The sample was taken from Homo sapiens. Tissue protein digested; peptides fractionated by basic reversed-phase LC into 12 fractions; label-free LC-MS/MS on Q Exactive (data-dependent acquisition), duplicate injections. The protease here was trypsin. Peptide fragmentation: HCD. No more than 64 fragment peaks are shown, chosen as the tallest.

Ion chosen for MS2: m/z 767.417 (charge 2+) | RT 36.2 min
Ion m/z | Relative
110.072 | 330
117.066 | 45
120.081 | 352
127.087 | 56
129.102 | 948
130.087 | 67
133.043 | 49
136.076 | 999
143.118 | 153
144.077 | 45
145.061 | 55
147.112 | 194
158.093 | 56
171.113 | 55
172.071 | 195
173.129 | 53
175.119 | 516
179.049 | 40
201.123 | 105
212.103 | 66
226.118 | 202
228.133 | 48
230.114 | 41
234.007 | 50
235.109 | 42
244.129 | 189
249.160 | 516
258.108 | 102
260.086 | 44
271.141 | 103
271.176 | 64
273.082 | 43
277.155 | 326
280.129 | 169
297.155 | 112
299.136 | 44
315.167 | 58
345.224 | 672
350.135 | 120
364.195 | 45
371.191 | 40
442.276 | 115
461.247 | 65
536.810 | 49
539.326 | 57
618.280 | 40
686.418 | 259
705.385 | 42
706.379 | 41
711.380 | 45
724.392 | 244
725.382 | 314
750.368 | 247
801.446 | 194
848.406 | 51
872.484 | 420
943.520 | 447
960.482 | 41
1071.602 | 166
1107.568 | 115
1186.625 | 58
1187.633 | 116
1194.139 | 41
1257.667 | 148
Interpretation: IYADKAADIIDGLR
Confidence in the match: 99%
Modified residues: none
Formula: C68H112N18O22
Theoretical neutral mass: 1532.8199 Da
Neutral mass: 1532.819 Da
Ion assignments:
- 136.08: immonium Y
- 143.12: internal GL-CO
- 158.09: y1-NH3
- 171.11: internal GL
- 175.12: y1
- 235.11: internal YA
- 244.13: internal DK
- 249.16: a2
- 258.11: internal AAD
- 271.18: y2-NH3
- 277.16: b2
- 315.17: internal ADK
- 345.22: y3
- 350.14: internal YAD
- 371.19: internal AADI
- 686.42: y6
- 801.45: y7
- 848.41: b8
- 872.48: y8
- 943.52: y9
- 1257.67: y12